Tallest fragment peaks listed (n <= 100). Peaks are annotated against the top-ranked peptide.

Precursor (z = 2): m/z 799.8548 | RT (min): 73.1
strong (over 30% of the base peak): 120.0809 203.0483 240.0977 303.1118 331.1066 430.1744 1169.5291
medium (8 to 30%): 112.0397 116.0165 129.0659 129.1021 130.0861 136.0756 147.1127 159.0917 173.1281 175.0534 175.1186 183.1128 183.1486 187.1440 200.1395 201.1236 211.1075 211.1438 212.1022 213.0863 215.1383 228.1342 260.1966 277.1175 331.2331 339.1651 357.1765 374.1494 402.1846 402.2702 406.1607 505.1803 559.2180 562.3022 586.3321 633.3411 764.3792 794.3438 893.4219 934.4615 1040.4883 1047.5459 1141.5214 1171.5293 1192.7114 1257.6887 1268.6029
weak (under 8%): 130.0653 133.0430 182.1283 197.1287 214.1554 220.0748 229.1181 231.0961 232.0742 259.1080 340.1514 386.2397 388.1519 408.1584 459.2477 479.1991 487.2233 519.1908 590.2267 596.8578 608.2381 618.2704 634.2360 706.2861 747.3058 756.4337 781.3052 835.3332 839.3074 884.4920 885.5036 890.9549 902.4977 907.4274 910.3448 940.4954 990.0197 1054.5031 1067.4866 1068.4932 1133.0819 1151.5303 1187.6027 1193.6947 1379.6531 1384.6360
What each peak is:
147.1127 → y1 +K
260.1966 → y2 +I
331.2331 → y3 +A
402.2702 → y4 +A
562.3022 → y5 +C(+57.02)
633.3411 → y6 +A
764.3792 → y7 +M
893.4219 → y8 +E
1040.4883 → y9 +F
1169.5291 → y10 +E
1268.6029 → y11 +V
203.0483 → b1 +(+42.01)-C(+57.02)
331.1066 → b2 +Q
430.1744 → b3 +V
559.2180 → b4 +E
706.2861 → b5 +F
835.3332 → b6 +E
129.1021 → y1-H2O
130.0861 → y1-NH3
1151.5303 → y10-H2O
175.0534 → a1
303.1118 → a2
402.1846 → a3
200.1395 → internal QV-CO
201.1236 → internal VE-CO
211.1075 → internal VE-H2O
228.1342 → internal QV
229.1181 → internal VE
232.0742 → internal AC(+57.02)
259.1080 → internal EF-H2O
277.1175 → internal EF
339.1651 → internal QVE-H2O
357.1765 → internal QVE
374.1494 → internal AC(+57.02)AA
388.1519 → internal EFE-H2O
406.1607 → internal EFE
408.1584 → internal FEM
479.1991 → internal FEMA
120.0809 → immonium F
133.0430 → immonium C(cam)
Proposed peptide: (+42.01)-C(+57.02)QVEFEMAC(+57.02)AAIK
Probability: 99%
Runners-up: none found
Precursor mass error: +0.7 ppm | Share of listed intensity explained: 59% | Cleavages seen: 12 of 12 | From protein: Diazepam-binding inhibitor-like 5 (JEQ12_003228, A0A6P7EI60) | Location: 2-14

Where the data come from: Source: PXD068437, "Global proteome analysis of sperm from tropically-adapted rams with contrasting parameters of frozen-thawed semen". Material from Ovis aries was analysed. Conditions of this sample: strain: hair sheep. Enzyme used for proteolysis: trypsin. MS/MS acquired on Q Exactive Plus.